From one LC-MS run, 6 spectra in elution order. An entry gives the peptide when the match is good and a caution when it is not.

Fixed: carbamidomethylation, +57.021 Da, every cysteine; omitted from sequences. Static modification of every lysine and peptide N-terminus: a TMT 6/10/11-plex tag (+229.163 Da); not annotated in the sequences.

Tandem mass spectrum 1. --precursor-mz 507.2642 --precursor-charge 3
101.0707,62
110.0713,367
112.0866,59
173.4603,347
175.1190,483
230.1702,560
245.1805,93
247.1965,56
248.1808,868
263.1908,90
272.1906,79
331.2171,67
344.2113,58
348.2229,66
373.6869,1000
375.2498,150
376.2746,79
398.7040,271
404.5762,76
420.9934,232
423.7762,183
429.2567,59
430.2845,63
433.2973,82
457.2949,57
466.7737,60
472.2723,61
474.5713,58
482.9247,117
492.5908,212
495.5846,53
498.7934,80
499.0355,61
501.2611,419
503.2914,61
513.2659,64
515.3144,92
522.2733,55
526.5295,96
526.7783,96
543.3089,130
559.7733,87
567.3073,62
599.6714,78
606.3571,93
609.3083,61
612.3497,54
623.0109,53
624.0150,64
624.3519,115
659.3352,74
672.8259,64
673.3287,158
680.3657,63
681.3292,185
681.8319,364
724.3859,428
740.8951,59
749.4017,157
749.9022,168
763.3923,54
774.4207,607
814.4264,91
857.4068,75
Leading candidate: unknown

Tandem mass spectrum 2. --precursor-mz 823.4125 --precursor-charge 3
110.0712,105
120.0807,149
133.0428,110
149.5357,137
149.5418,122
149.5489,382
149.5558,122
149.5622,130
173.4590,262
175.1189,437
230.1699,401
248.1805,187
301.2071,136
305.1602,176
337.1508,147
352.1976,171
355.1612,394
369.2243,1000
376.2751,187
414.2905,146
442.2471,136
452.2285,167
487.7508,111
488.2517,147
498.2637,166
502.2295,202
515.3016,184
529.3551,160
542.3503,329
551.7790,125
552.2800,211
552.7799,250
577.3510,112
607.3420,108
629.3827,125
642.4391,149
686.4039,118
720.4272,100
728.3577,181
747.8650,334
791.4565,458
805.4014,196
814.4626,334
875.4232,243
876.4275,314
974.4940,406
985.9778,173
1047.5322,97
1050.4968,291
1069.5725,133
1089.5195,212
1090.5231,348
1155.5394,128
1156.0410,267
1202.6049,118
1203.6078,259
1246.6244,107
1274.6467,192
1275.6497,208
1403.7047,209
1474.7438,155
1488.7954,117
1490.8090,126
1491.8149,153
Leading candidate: none found

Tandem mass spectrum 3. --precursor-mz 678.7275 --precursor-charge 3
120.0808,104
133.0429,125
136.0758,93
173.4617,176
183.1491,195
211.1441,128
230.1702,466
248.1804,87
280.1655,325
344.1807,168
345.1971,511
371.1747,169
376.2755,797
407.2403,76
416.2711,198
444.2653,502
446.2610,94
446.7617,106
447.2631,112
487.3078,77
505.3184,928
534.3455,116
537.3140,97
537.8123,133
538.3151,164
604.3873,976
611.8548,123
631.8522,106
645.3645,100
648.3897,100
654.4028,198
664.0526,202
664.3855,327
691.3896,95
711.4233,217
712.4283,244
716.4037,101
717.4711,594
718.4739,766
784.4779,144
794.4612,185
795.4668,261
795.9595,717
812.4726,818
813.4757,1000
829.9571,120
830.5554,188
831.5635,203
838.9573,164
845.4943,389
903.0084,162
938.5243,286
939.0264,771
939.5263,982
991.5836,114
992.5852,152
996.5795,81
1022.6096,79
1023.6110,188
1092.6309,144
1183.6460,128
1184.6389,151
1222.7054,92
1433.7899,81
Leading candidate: no confident match

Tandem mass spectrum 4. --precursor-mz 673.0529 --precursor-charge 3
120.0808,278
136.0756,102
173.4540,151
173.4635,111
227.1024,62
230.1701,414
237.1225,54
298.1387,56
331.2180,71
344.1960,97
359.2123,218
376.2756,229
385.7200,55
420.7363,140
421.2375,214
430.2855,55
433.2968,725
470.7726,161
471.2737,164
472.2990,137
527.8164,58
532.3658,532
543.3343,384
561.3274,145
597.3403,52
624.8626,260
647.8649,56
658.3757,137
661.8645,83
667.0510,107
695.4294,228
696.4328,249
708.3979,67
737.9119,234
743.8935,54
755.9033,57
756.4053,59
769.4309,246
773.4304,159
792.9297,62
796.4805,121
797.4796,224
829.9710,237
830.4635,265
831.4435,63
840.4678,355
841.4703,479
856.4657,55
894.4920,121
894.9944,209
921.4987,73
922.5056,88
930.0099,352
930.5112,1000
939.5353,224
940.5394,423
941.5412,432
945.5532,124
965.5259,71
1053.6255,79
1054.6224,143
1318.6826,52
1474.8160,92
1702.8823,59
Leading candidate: no confident match

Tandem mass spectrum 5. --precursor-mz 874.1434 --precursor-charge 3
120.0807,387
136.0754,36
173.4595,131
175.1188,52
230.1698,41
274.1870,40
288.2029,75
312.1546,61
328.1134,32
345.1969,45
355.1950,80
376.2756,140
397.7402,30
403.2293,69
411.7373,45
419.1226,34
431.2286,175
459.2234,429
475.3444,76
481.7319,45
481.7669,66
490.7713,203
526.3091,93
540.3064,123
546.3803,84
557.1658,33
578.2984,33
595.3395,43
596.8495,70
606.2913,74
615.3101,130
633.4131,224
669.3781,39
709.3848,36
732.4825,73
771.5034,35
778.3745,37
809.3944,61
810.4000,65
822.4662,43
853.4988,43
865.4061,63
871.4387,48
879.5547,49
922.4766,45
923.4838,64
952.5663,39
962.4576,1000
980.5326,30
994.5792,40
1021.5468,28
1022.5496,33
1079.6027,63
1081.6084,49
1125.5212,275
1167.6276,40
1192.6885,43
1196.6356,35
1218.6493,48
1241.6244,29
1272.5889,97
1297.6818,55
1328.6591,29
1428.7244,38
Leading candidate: N[+0.9840]LHNITGVLMTDSDFVSAVK
Confidence in the match: 0.99
Fragment ions: 120.0807 is immonium F, 230.1698 is cleaved tag, 345.1969 is b1, 355.1950 is b4^2+, 376.2756 is y1, 411.7373 is b5^2+, 475.3444 is y2, 481.7669 is b7-H2O^2+, 490.7713 is b7^2+, 540.3064 is b8^2+, 546.3803 is y3, 595.3395 is b3, 596.8495 is b9^2+, 633.4131 is y4, 709.3848 is b4, 732.4825 is y5, 822.4662 is b5, 871.4387 is b14^2+, 879.5547 is y6, 980.5326 is b7, 994.5792 is y7, 1079.6027 is b8, 1081.6084 is y8, 1192.6885 is b9, 1196.6356 is y9, 1297.6818 is y10, 1428.7244 is y11

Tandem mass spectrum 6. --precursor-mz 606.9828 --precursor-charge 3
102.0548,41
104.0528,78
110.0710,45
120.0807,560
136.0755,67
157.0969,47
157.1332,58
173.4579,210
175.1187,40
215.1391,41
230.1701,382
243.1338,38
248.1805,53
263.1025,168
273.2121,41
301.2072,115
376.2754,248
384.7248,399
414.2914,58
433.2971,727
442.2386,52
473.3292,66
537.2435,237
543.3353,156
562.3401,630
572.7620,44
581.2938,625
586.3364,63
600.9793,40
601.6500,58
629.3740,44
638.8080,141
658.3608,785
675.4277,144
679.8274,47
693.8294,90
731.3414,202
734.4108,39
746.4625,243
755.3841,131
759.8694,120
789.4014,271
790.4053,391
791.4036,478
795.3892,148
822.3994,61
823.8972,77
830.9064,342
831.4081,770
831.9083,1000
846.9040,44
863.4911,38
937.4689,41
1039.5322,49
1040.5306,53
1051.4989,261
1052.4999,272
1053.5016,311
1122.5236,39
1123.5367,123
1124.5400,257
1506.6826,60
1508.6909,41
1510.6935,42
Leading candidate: ALEDMFDALEGK, carrying a sodium ion in place of a proton (+21.982 Da) at an undetermined site
Confidence in the match: 0.90
Fragment ions: 102.0548 is immonium E, 104.0528 is immonium M, 120.0807 is immonium F, 215.1391 is int. LE-CO, 230.1701 is cleaved tag, 243.1338 is int. LE, 273.2121 is a1, 301.2072 is b1, 376.2754 is y1, 414.2914 is b2, 433.2971 is y2, 442.2386 is y6^2+, 543.3353 is b3, 562.3401 is y3, 581.2938 is y8^2+, 600.9793 is precursor-H2O^3+, 638.8080 is y9^2+, 658.3608 is b4, 675.4277 is y4, 746.4625 is y5, 759.8694 is y11^2+, 789.4014 is b5

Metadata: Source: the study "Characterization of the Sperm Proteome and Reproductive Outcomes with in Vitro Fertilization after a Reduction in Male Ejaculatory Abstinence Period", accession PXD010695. The sample is from Homo sapiens. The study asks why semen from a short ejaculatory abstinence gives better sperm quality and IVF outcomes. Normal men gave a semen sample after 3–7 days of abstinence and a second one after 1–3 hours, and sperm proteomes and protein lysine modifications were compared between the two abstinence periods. Experimental condition: material: sperm from semen; clinical group: normal. Peptides were produced with trypsin as the protease. Measured on Orbitrap Fusion (HCD).